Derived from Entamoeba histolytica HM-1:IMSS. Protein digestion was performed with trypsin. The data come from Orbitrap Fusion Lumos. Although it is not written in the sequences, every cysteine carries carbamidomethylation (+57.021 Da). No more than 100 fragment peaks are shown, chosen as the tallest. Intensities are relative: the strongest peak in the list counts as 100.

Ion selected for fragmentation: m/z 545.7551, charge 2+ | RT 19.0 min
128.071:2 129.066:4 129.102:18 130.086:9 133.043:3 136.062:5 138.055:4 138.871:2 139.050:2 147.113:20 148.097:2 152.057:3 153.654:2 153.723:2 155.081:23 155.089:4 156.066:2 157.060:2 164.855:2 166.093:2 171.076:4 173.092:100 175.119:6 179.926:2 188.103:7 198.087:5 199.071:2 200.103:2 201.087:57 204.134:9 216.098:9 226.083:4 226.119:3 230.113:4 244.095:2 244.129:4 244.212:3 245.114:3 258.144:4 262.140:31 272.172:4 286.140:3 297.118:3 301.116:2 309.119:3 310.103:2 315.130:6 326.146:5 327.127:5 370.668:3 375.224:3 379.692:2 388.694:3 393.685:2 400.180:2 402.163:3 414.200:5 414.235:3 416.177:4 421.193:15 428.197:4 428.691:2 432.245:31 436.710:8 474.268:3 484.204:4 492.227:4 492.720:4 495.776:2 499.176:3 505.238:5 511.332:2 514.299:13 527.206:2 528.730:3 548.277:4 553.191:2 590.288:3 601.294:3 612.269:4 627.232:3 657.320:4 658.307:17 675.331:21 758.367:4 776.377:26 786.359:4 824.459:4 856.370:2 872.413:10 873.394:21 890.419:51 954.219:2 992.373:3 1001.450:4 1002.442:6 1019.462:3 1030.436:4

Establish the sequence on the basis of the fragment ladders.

For the precursor at m/z 545.7551 in charge state 2+, the neutral mass is 1089.496 Da.

y ladder (C-terminus first), start = water + proton (19.018):
y1 147.113: +128.095 = K
y2 262.140: +115.027 = D
y3 375.224: +113.084 = L/I
y4 432.245: +57.021 = G
y6 675.331: +243.086 = possibly D + Q, or E + N, or G + W
y7 776.377: +101.046 = T
y8 890.419: +114.042 = N
y9 1019.462: +129.043 = E
Spacing between the final y ion and MH+: 71.04 = A

b ions: N-terminus first, starting mass one proton (1.007):
b2 201.087: +200.080 = possibly A + E
b3 315.130: +114.043 = N
b4 416.177: +101.047 = T

Partial sequence: AENT[243.086]GLDK. Any L could be I.

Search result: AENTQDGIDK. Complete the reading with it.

The gap of 243.086 is QD, calculated 243.086.
Peptide mass: 1089.494 Da (calculated).

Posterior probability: 0.99
What each peak is: y1 (147.11), y2 (262.14), y3 (375.22), y4 (432.25), y6 (675.33), y7 (776.38), y7++ (388.69), y8 (890.42), y9 (1019.46), b2 (201.09), b3 (315.13), b4 (416.18), y1-H2O (129.10), y1-NH3 (130.09), y2-H2O (244.13), y2-NH3 (245.11), y4-H2O (414.24), y6-H2O (657.32), y6-NH3 (658.31), y7-H2O (758.37), y7-H2O++ (379.69), y8-H2O (872.41), y8-NH3 (873.39), y8-H2O++ (436.71), y9-H2O (1001.45), y9-NH3 (1002.44), b3-H2O (297.12), b5-NH3 (527.21), a2 (173.09), internal-NT-CO (188.10), internal-NT-H2O (198.09), internal-NT (216.10), internal-EN-H2O (226.08), internal-TQ (230.11), internal-EN (244.10), internal-DGI (286.14), internal-QDG (301.12), internal-TQDG (402.16), internal-QDGI (414.20)